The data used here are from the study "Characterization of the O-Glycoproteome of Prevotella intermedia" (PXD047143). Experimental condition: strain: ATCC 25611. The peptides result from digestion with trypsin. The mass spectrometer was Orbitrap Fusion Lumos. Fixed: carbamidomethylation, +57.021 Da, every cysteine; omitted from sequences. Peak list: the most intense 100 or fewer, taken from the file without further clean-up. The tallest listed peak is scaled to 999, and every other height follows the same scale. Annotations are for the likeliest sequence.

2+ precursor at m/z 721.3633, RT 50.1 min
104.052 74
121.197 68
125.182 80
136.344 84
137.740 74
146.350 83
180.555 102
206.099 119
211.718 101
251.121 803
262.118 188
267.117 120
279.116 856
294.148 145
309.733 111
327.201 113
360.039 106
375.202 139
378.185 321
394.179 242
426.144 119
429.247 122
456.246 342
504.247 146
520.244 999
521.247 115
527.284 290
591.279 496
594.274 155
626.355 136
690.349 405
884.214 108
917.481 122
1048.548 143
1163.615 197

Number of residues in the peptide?
Residue count: 12.

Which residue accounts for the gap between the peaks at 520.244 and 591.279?
The spacing of 71.035 matches alanine (A), whose residue mass is 71.037.

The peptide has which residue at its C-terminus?
Lysine, i.e. K.

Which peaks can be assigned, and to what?
294.148 is y2, 520.244 is y4, 591.279 is y5, 690.349 is y6, 917.481 is y8, 1163.615 is y10, 279.116 is b2, 378.185 is b3, 456.246 is y4-CH4SO, 527.284 is y5-CH4SO, 626.355 is y6-CH4SO, 251.121 is a2, 262.118 is internal FN, 327.201 is internal NLV, 375.202 is internal FNL, 104.052 is imm. M, 521.247 is y4 13C

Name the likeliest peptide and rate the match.
MFVFNLVAPEM[Oxidation]K, 99%

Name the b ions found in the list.
b2 and b3.

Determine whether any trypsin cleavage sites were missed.
None.

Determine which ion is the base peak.
You are looking at y4 at m/z 520.244, which corresponds to the last 4 residues (PEMK), charge 1+.

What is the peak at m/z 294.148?
m/z 294.148 represents y2, namely the last 2 residues (MK), charge 1+.